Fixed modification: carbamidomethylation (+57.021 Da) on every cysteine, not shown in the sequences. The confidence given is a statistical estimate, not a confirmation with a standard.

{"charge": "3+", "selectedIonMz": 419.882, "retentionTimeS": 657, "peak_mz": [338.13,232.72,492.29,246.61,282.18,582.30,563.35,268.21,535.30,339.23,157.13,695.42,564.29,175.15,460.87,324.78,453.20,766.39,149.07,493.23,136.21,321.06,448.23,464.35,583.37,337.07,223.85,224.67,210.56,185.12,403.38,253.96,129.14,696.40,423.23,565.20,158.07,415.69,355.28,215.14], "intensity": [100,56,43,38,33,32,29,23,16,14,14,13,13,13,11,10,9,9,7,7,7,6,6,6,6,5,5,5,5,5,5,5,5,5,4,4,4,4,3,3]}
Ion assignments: 175.15 is y1 +R, 338.13 is y2 +Y, 453.20 is y3 +D, 582.30 is y4 +E, 695.42 is y5 +I, 766.39 is y6 +A, 355.28 is b3 +PRT, 492.29 is b4 +H, 246.61 is b4^2, 563.35 is b5 +A, 282.18 is b5^2, 403.38 is b7^2 +IE, 460.87 is b8^2 +D, 157.13 is y1-H2O, 535.30 is a5, 136.21 is imm. Y, 493.23 is b4 13C, 583.37 is y4 13C, 696.40 is y5 13C
What it could be:
1) PRTHAIEDYR	99%
Chemical formula: C54H84N18O17 | Theoretical neutral mass: 1256.6262 Da | Protein match: Elongation factor G (fusA, A9W4P8) | Protein positions: 2-11 | Precursor neutral mass: 1256.624 Da

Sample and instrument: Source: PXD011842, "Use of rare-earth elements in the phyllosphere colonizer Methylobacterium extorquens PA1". The sample derives from Methylorubrum extorquens PA1. Sample details: strain: PA1; material: bacterial cells; setting: in planta (Arabidopsis thaliana phyllosphere). Proteins were cut into peptides with trypsin. Tandem mass spectra were obtained on Orbitrap Fusion by means of HCD fragmentation. Low-resolution MS/MS; allow 0.5 m/z on fragment masses.